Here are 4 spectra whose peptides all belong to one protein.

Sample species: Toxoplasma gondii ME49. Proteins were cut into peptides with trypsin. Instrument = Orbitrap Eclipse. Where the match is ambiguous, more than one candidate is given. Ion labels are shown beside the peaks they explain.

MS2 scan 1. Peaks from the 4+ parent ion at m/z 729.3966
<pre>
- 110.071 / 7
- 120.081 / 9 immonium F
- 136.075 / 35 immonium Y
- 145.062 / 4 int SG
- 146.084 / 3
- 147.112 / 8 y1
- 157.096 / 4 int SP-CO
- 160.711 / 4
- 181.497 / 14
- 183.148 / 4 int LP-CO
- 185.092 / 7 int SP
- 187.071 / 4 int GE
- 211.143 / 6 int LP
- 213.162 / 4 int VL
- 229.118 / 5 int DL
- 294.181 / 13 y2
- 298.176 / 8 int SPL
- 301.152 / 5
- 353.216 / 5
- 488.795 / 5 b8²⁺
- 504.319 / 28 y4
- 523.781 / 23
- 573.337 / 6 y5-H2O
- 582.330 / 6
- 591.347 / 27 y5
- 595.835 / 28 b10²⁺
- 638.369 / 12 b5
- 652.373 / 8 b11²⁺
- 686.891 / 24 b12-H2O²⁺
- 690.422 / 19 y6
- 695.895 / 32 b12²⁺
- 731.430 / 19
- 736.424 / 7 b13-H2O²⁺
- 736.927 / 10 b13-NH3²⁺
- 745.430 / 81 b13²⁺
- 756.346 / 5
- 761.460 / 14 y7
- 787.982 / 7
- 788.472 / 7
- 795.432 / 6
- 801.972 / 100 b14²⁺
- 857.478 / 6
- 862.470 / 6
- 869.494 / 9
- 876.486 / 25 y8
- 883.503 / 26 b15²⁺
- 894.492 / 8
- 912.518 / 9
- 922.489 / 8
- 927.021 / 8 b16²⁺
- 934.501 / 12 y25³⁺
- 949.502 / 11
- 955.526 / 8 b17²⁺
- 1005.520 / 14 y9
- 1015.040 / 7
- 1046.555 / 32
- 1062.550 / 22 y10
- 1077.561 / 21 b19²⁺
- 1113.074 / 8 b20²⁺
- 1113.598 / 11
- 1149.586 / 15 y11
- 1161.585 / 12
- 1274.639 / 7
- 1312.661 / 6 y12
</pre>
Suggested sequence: LRRPDLPQVDLSVLYSGEDAVSPLFK (confident)

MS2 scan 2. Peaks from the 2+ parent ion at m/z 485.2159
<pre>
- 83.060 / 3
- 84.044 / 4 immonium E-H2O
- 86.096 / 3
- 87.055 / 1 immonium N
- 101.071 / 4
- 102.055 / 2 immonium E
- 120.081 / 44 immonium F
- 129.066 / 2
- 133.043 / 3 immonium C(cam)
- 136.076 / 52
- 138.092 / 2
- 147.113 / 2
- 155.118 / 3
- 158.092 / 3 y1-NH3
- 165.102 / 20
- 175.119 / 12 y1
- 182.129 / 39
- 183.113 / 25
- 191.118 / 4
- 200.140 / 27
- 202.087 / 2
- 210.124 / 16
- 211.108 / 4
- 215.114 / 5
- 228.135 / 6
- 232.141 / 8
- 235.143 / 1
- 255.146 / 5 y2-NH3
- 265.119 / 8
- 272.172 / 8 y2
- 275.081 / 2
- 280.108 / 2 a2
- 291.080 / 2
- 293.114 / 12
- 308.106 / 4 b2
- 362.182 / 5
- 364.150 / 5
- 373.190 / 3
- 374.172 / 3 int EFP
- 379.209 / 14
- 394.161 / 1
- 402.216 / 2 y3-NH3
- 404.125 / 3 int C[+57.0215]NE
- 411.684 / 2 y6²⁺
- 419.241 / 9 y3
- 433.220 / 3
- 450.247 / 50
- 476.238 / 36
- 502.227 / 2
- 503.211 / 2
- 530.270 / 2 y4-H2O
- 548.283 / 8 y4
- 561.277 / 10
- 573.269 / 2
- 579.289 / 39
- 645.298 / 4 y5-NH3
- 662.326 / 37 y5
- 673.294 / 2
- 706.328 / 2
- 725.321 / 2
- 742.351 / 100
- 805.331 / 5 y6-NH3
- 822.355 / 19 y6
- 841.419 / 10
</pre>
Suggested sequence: FC[+57.0215]NEFPR (confident)
Probably co-isolated: QVYEAFGR (2+, m/z 485.24): 228.135: b2 | 232.141: y2 | 379.209: y3 | 450.247: y4 | 579.289: y5 | 742.351: y6 | 841.419: y7

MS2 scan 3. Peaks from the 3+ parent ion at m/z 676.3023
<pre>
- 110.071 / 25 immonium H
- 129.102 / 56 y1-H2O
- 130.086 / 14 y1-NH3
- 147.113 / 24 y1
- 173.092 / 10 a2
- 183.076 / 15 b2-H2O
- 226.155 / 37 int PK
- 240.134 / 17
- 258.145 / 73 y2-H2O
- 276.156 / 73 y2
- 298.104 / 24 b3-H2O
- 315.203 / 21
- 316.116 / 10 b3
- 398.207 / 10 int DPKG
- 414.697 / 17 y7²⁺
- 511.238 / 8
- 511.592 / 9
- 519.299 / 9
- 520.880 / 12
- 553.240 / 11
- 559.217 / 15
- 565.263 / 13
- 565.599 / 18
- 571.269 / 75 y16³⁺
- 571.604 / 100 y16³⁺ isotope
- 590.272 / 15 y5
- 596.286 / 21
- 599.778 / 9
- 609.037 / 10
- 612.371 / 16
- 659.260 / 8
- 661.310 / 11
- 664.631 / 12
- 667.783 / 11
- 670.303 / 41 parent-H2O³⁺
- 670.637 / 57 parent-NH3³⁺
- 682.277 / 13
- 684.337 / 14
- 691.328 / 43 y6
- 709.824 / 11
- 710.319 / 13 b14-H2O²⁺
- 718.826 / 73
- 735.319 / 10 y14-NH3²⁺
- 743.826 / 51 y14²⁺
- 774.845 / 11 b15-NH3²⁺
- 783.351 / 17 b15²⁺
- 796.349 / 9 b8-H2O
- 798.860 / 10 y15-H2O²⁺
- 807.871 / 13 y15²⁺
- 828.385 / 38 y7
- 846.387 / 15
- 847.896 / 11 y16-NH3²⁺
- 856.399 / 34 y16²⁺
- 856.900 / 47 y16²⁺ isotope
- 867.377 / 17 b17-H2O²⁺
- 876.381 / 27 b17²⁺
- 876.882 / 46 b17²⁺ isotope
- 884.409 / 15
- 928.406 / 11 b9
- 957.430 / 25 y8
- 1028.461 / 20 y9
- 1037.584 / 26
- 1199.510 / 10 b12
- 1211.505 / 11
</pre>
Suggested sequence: EADPKGDTNAAEHTQADEK (confident)

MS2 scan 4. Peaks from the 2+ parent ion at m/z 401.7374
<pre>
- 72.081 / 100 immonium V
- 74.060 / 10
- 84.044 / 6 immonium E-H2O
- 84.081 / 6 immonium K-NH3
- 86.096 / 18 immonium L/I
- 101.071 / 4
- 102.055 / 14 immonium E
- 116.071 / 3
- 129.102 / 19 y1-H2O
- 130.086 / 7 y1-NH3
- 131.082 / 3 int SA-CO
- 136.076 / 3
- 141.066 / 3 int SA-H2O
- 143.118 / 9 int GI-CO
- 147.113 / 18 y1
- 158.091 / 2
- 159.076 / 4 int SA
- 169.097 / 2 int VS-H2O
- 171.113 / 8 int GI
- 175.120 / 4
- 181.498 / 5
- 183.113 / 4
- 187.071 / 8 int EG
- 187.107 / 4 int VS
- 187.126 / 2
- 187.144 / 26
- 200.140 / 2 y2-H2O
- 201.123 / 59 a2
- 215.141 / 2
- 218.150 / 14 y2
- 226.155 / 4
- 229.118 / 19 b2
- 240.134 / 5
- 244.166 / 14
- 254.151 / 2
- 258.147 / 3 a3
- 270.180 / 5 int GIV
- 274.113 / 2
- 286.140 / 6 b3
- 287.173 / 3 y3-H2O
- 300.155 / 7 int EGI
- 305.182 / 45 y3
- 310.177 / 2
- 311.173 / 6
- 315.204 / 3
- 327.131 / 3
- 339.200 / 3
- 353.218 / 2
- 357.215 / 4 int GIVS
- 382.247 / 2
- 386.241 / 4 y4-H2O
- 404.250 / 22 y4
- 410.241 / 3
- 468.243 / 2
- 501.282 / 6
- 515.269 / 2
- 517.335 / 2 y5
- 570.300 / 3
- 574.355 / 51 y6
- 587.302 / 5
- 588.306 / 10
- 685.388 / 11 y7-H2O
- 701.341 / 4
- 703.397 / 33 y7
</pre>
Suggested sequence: VEGIVSAK (confident)

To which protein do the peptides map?
Transmembrane protein (TGME49_225150, S8EXB9).

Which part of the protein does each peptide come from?
FCNEFPR (134-140), LRRPDLPQVDLSVLYSGEDAVSPLFK (201-226), VEGIVSAK (243-250), EADPKGDTNAAEHTQADEK (379-397).

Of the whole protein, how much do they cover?
Of 691 residues, they cover 60 (9%).